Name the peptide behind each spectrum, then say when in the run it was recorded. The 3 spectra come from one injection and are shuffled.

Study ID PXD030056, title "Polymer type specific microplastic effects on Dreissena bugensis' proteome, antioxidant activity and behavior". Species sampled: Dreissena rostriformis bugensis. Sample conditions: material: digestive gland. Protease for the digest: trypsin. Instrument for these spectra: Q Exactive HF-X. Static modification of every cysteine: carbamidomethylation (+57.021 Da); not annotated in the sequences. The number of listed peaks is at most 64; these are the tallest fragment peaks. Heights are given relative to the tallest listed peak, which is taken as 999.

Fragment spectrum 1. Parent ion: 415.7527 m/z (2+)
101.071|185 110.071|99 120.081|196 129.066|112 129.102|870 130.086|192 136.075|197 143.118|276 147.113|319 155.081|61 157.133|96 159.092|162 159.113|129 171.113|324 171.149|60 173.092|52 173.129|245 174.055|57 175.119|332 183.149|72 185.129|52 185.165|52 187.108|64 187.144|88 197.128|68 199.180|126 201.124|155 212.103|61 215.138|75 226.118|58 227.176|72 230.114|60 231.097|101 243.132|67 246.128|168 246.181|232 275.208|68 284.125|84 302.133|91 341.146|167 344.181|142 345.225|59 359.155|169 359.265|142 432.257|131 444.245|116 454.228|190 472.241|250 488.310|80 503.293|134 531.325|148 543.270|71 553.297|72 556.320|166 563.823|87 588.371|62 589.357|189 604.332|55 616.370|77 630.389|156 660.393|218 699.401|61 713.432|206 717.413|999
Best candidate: LGATELVK (99%)
Matched peaks: 129.102 -> y1-H2O, 130.086 -> y1-NH3, 143.118 -> a2, 147.113 -> y1, 171.113 -> b2, 212.103 -> int. GAT-H2O, 230.114 -> int. GAT, 246.181 -> y2, 284.125 -> int. ATE-H2O, 302.133 -> int. ATE, 344.181 -> int. TEL, 359.155 -> int. GATE, 359.265 -> y3, 444.245 -> a5, 454.228 -> b5-H2O, 472.241 -> b5, 488.310 -> y4, 589.357 -> y5, 660.393 -> y6, 699.401 -> y7-H2O, 717.413 -> y7
Recorded at 56.9 min

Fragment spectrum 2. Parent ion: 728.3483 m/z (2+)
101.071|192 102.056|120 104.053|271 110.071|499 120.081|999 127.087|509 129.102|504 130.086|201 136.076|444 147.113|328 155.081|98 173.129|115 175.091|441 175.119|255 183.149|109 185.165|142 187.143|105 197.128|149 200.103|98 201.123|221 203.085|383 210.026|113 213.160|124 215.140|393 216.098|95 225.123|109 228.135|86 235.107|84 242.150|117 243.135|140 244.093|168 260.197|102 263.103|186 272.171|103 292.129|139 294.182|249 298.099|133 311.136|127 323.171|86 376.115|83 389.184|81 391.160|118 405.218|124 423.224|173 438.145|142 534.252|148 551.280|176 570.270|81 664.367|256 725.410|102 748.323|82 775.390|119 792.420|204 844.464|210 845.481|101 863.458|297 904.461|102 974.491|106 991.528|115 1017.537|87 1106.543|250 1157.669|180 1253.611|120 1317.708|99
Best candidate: AMFDQAQIQEFK (99%)
Matched peaks: 101.071 -> Imm-Q, 102.056 -> Imm-E, 104.053 -> Imm-M, 120.081 -> Imm-F, 129.102 -> y1-H2O, 130.086 -> y1-NH3, 147.113 -> y1, 175.091 -> a2, 200.103 -> int. QA, 203.085 -> b2, 216.098 -> int. DQ-CO, 235.107 -> int. FD-CO, 242.150 -> int. QI, 244.093 -> int. DQ, 263.103 -> int. FD, 294.182 -> y2, 391.160 -> int. FDQ, 405.218 -> y3-H2O, 423.224 -> y3, 534.252 -> y4-NH3, 551.280 -> y4, 664.367 -> y5, 775.390 -> y6-NH3, 792.420 -> y6, 863.458 -> y7, 974.491 -> y8-NH3, 991.528 -> y8, 1106.543 -> y9, 1253.611 -> y10
Recorded at 97.0 min

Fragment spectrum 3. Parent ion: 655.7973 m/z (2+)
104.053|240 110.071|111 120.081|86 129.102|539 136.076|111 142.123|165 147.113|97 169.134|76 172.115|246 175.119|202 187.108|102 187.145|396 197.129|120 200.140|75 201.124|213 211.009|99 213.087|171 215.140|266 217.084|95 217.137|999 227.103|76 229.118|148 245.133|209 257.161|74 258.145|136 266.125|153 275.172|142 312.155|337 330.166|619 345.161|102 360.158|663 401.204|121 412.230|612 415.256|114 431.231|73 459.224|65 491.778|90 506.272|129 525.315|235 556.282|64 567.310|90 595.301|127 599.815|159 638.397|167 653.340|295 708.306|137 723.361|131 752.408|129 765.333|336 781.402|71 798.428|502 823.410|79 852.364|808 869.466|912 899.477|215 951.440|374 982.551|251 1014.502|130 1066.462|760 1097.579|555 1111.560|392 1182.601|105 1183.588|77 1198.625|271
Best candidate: MLDVM(ox)DVN(deam)TQK (85%)
Matched peaks: 104.053 -> Imm-M, 129.102 -> y1-H2O, 147.113 -> y1, 217.137 -> a2, 245.133 -> b2, 257.161 -> y2-H2O, 258.145 -> y2-NH3, 275.172 -> y2, 360.158 -> b3, 431.231 -> a4, 459.224 -> b4, 852.364 -> y7, 951.440 -> y8, 1066.462 -> y9
Recorded at 84.2 min